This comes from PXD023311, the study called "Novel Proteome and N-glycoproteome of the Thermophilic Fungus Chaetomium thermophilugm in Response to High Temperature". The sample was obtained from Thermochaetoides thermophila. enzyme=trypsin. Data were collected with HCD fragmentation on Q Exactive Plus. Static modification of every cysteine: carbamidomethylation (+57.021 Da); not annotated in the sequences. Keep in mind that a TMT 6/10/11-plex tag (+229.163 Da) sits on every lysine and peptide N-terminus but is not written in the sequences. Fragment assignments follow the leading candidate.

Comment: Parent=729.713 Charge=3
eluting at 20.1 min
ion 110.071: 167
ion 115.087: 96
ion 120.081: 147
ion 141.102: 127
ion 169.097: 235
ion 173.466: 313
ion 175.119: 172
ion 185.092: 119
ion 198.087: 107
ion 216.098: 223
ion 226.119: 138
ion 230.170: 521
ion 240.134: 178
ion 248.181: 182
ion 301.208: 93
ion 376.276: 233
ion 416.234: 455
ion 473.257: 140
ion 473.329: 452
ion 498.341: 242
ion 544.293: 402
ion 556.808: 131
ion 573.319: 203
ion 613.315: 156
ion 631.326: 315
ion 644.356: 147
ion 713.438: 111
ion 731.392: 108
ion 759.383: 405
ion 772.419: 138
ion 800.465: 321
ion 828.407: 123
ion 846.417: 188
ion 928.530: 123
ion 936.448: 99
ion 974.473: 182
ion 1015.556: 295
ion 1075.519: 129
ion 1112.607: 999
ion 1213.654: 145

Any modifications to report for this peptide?
Yes. Reportable: deamidation on N2.

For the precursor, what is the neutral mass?
Evaluating 3 × (m/z − 1.00728) gives 2186.117 Da.

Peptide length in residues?
It contains 19 residues.

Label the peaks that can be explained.
175.119: y_1 +R
498.341: y_4 +PLL
713.438: y_6 +NT
800.465: y_7 +S
928.530: y_8 +Q
1015.556: y_9 +S
1112.607: y_10 +P
556.808: y_10(2+)
1213.654: y_11 +T
301.208: b_1 +A
416.234: b_2 +N(deam)
473.257: b_3 +G
544.293: b_4 +A
631.326: b_5 +S
759.383: b_6 +Q
846.417: b_7 +S
974.473: b_8 +Q
1075.519: b_9 +T
613.315: b_5-H2O
828.407: b_7-H2O
731.392: a_6
185.092: internal PS
198.087: internal SQ-H2O
216.098: internal SQ
230.170: tag ion

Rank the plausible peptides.
AN(deam)GASQSQTPSQSNTPLLR
Match confidence: confident

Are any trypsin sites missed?
It has none.